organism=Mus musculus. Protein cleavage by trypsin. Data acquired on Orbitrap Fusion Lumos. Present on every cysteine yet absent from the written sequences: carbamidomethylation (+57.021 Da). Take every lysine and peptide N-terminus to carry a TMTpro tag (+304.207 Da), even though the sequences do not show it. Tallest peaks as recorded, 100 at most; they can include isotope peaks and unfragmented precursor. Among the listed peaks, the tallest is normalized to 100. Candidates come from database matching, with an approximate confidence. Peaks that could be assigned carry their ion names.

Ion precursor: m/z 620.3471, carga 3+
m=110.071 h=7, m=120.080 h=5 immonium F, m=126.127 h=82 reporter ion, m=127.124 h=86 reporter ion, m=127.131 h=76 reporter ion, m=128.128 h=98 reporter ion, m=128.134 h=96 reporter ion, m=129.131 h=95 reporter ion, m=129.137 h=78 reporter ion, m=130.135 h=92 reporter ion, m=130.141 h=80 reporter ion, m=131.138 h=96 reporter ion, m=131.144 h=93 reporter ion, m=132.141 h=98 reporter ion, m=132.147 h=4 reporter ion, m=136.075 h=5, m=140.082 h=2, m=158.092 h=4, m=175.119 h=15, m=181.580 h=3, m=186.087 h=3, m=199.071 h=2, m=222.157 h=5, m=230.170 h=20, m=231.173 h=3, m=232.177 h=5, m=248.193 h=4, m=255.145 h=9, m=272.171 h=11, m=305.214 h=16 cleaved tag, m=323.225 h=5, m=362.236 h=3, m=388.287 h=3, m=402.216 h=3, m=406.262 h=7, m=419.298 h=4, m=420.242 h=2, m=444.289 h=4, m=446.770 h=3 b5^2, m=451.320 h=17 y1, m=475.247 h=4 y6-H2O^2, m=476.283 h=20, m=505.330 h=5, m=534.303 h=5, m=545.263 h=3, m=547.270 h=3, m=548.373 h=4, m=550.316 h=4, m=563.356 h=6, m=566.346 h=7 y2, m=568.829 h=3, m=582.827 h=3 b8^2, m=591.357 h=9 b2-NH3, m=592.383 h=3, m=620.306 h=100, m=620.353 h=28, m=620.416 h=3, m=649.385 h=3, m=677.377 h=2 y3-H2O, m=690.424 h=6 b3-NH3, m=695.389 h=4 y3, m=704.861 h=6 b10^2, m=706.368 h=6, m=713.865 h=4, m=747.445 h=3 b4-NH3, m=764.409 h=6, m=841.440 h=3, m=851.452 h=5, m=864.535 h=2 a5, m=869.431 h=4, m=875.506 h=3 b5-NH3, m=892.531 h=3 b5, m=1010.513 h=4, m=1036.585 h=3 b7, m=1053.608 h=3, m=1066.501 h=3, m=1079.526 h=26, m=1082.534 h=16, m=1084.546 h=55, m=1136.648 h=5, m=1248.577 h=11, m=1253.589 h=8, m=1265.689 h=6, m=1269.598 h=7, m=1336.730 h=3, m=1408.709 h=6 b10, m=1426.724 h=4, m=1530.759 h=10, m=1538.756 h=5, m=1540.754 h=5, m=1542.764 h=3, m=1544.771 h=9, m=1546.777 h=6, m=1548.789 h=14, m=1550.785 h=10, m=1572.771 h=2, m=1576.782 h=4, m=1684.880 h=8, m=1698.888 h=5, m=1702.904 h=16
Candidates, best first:
1. RFVGQSGQEDK 90%
Elemental formula: C68[13C]14H133N19[15N]4O25 | Calculated monoisotopic mass: 1858.0194 Da | Share of listed intensity explained: 66% | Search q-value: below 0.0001 | From protein: ATP-dependent RNA helicase DDX54 (Ddx54, Q8K4L0) | Organism: Mus musculus | Neutral mass: 1858.019 Da | Stretches of unproven order: R1-Q5, S6-G7